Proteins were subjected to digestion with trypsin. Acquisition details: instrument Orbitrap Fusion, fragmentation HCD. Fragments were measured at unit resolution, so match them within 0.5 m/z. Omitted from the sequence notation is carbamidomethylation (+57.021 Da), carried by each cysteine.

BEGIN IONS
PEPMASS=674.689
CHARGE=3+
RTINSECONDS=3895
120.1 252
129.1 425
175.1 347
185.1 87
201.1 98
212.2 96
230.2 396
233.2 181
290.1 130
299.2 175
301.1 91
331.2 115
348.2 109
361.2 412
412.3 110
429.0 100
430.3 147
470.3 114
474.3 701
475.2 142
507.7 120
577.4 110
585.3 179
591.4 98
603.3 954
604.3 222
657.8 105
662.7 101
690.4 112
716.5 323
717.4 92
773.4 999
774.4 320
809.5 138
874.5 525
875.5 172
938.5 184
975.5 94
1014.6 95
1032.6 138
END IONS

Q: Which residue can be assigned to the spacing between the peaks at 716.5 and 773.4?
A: Gap of 56.9 observed, consistent with residue mass 57.0 for glycine (G).

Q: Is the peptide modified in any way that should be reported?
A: Modifications to report: none.

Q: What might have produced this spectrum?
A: TKTVFIDGGAGTTGLEIADR
Confidence in the match: 0.99

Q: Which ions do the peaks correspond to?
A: 773.4 [y7]; 603.3 [y5]; 474.3 [y4]; 874.5 [y8]; 361.2 [y3]; 230.2 [b2]; 175.1 [y1]; 716.5 [y6]; 774.4 [y7 iso1]; 120.1 [immonium F]; 604.3 [y5 iso1]; 585.3 [y5-H2O]; 875.5 [y8 iso1]; 430.3 [b4]; 475.2 [y4 iso1]; 1032.6 [y10]; 290.1 [y2]; 331.2 [b3]; 690.4 [b6]; 577.4 [b5]; 412.3 [b4-H2O]; 657.8 [y14-H2O++]; 212.2 [b2-H2O]; 975.5 [y9]; 717.4 [y6 iso1]